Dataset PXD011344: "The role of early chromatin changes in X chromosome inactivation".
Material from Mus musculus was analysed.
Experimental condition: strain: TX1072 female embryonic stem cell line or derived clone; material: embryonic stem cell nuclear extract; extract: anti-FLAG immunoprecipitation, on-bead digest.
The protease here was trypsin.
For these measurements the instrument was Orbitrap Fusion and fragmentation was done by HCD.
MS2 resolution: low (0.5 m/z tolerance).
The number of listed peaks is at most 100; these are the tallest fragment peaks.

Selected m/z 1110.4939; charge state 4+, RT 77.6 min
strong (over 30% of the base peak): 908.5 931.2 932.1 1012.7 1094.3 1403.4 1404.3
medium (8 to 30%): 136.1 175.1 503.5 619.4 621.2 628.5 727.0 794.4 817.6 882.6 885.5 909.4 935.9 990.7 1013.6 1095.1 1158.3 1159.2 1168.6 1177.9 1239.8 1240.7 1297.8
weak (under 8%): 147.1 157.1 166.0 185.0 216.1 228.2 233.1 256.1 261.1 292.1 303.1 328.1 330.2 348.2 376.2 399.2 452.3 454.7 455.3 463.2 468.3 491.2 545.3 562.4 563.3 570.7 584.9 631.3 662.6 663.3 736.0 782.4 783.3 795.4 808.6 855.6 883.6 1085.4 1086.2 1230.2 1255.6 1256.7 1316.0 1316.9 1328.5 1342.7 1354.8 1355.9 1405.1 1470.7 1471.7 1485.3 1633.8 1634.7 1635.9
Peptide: RVPDYYNPYSSQYPDDYQYYPPGVRPDSICSMPAYDR at M+1 (confidence 0.85)
Molecular formula: C200H277N49O63S2
Monoisotopic mass: 4436.9419 Da
Intensity explained: 62%
Backbone bonds with an ion: 19 of 36
Protein's organism: Mus musculus
Residues the ladder does not order: R1-V2, P3-D4, P14-D16, P22-M32, P33-D36
Marked peaks:
931.2  y17^2
1403.4  y24^2
1094.3  y19^2
908.5  b7
1012.7  y18^2
909.4  b7 iso1
1239.8  y21^2
817.6  b13^2
1158.3  y20^2
935.9  y24^3
621.2  y5
136.1  Imm-Y
628.5  b10^2
1168.6  b9
882.6  y16^2
794.4  b6
1177.9  y30^3
503.5  b8^2
619.4  b10-H2O^2
727.0  b12-H2O^2
175.1  y1
736.0  b12^2
256.1  b2
1255.6  b10
795.4  b6 iso1
584.9  b9^2
468.3  b4
1256.7  b10 iso1
631.3  b5
1470.7  b12
1342.7  b11
1471.7  b12 iso1
228.2  a2
1633.8  b13
1634.7  b13 iso1